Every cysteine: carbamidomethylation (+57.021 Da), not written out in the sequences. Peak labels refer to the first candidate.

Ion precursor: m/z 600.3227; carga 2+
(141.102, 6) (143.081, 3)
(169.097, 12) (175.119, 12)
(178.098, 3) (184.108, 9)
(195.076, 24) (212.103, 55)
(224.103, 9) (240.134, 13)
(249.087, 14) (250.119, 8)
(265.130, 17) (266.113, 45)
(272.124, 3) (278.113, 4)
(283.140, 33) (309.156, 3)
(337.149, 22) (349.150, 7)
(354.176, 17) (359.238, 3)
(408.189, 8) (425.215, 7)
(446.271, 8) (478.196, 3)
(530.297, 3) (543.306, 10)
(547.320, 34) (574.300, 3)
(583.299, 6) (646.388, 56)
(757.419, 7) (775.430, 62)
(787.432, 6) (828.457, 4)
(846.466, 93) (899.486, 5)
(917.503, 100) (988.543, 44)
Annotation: y1 +R = 175.119; y3 +AL = 359.238; y4 +S = 446.271; y5 +T = 547.320; y6 +V = 646.388; y7 +E = 775.430; y8 +A = 846.466; y9 +A = 917.503; y10 +A = 988.543; y11++ +P = 543.306; b2 +NP = 212.103; b3 +A = 283.140; b4 +A = 354.176; b5 +A = 425.215; y5-NH3 = 530.297; y7-H2O = 757.419; y8-H2O = 828.457; y9-H2O = 899.486; b2-NH3 = 195.076; b3-H2O = 265.130; b3-NH3 = 266.113; b4-NH3 = 337.149; b5-NH3 = 408.189; a2 = 184.108; PA-CO internal = 141.102; AA internal = 143.081; PA internal = 169.097; PAA internal = 240.134; AAE internal = 272.124
Possible sequences: {"NPAAAEVTSALR": "very high"}
Mods: none
Formula: C50H86N16O18
Bonds covered: 10 of 11
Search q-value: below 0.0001
Protein: Alanine--tRNA ligase (alaS, P61698)
Location: 275-286
Order not shown by the fragments: A10-L11

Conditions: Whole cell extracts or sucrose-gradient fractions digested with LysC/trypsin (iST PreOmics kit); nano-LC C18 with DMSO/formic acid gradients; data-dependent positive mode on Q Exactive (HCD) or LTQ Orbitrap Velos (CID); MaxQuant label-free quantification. Recorded for this sample: organism: Bdellovibrio bacteriovorus; material: cells; extract: whole cell extract; method: Q Exactive, HCD, 120 min gradient. The proteins underwent trypsin digestion. Fragmentation method: HCD.